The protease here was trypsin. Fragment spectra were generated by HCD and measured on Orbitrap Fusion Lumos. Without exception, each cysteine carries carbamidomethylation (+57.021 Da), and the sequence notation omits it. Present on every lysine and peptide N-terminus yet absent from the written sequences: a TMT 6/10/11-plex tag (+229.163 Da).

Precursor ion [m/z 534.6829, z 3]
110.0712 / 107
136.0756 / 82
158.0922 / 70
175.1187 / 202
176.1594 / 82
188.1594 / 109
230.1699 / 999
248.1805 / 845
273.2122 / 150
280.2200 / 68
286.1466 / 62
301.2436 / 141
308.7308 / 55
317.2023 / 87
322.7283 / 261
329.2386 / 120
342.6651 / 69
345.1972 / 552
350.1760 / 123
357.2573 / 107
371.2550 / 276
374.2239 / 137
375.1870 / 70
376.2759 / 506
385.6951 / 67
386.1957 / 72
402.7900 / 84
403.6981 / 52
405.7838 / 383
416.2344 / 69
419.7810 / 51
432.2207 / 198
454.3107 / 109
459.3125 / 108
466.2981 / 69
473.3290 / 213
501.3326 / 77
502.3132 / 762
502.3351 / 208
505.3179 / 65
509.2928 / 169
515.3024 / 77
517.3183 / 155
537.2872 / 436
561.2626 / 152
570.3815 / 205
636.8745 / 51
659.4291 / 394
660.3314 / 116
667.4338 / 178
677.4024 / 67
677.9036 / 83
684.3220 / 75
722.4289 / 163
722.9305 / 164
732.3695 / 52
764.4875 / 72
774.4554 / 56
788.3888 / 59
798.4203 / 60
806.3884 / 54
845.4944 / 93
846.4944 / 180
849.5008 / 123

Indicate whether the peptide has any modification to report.
No, none.

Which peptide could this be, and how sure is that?
KGPPPPPPK 0.99

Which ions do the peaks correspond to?
230.17 -> whole tag | 322.73 -> b(2)^2+ | 371.26 -> b(3)^2+ | 376.28 -> y(1) | 419.78 -> b(4)^2+ | 473.33 -> y(2) | 570.38 -> y(3) | 667.43 -> y(4) | 764.49 -> y(5)

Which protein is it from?
Caskin-1 (A0A8D1Z0L3), residues 969 to 977; the same sequence is also encoded elsewhere (other genes: 9).

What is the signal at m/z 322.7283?
Assignment for m/z 322.7283: b(2)^2+, i.e. the first 2 residues (KG), charge 2+.

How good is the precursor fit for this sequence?
Calculation gives m/z 534.6831, hence an error of -0.3 ppm.